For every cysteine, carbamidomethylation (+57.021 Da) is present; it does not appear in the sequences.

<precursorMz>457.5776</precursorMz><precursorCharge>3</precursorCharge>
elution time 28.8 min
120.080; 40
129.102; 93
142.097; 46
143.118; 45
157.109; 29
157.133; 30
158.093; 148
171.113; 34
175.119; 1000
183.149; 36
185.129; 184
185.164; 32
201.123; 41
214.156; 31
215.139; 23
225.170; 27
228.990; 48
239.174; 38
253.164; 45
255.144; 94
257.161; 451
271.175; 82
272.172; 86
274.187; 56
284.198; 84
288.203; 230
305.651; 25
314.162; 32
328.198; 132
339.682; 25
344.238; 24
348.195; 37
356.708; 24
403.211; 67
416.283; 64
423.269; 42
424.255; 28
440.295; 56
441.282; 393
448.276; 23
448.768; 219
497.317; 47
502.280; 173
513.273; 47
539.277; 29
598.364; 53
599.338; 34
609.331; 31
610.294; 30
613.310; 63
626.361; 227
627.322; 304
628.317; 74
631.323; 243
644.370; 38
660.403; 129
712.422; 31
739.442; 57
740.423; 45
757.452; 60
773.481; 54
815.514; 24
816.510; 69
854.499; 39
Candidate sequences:
* LRENNIEVMPR [99%]
Matched intensity: 39%
Bonds covered: 7 of 10
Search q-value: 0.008
Stretches of unproven order: L1-N4
Matched peaks:
120.080; 40 (unknown)
129.102; 93 (unknown)
142.097; 46 (unknown)
143.118; 45 (unknown)
157.109; 29 (y1-H2O)
157.133; 30 (unknown)
158.093; 148 (y1-NH3)
171.113; 34 (unknown)
175.119; 1000 (y1)
183.149; 36 (unknown)
185.129; 184 (unknown)
185.164; 32 (unknown)
201.123; 41 (unknown)
214.156; 31 (unknown)
215.139; 23 (unknown)
225.170; 27 (unknown)
228.990; 48 (unknown)
239.174; 38 (unknown)
253.164; 45 (b2-NH3)
255.144; 94 (y2-NH3)
257.161; 451 (unknown)
271.175; 82 (unknown)
272.172; 86 (y2)
274.187; 56 (unknown)
284.198; 84 (unknown)
288.203; 230 (unknown)
305.651; 25 (b5-NH3 2+)
314.162; 32 (b5 2+)
328.198; 132 (unknown)
339.682; 25 (unknown)
344.238; 24 (unknown)
348.195; 37 (unknown)
356.708; 24 (unknown)
403.211; 67 (y3)
416.283; 64 (unknown)
423.269; 42 (unknown)
424.255; 28 (unknown)
440.295; 56 (unknown)
441.282; 393 (unknown)
448.276; 23 (unknown)
448.768; 219 (unknown)
497.317; 47 (unknown)
502.280; 173 (y4)
513.273; 47 (b4)
539.277; 29 (unknown)
598.364; 53 (unknown)
599.338; 34 (unknown)
609.331; 31 (unknown)
610.294; 30 (b5-NH3)
613.310; 63 (y5-H2O)
626.361; 227 (unknown)
627.322; 304 (b5)
628.317; 74 (unknown)
631.323; 243 (y5)
644.370; 38 (unknown)
660.403; 129 (unknown)
712.422; 31 (unknown)
739.442; 57 (unknown)
740.423; 45 (unknown)
757.452; 60 (unknown)
773.481; 54 (unknown)
815.514; 24 (unknown)
816.510; 69 (unknown)
854.499; 39 (unknown)
Likely also present: RLNLELR (2+, m/z 457.28): y2 288.203, b4 497.317, b5 626.361, y5 644.370, b6 739.442, y6 757.452

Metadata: The sample: organism: Metallosphaera javensis; material: whole cells; treatment: none (host monoculture). Digestion: trypsin. Instrument = Orbitrap Exploris 480; fragmentation = HCD.